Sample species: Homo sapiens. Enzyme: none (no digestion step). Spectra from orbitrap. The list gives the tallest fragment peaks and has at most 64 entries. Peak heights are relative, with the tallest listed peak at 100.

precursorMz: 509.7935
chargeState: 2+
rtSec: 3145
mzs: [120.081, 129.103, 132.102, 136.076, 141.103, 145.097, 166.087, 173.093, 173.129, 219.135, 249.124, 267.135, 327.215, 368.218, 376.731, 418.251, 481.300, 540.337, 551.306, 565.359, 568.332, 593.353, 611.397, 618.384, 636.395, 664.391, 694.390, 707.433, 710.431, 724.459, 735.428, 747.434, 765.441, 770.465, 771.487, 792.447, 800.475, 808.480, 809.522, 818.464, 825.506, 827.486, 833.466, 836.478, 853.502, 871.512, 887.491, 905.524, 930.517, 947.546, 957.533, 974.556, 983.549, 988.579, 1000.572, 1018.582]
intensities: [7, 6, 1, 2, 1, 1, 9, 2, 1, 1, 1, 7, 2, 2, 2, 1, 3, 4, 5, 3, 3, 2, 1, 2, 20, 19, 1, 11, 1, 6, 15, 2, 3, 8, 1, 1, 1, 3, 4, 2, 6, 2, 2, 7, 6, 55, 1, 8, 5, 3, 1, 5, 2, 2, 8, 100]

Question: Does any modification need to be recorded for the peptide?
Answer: The answer is no.

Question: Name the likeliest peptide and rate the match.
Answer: APRRSIATF (99%)

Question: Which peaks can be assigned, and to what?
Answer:
mz,ion
120.081,F immonium
141.103,a2
166.087,y1
249.124,y2-H2O
267.135,y2
368.218,b7-NH3^2
376.731,b7^2
418.251,b8-H2O^2
481.300,b4
540.337,a5
551.306,b5-NH3
568.332,b5
664.391,b6-NH3
694.390,y6
735.428,b7-NH3
825.506,a8
833.466,y7-NH3
836.478,b8-NH3
853.502,b8
930.517,y8-NH3
947.546,y8
1018.582,prec

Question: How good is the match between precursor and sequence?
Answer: Taking 509.7933 as the calculated m/z, the error equals +0.5 ppm.

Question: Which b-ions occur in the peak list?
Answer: b4, b5, b7 and b8.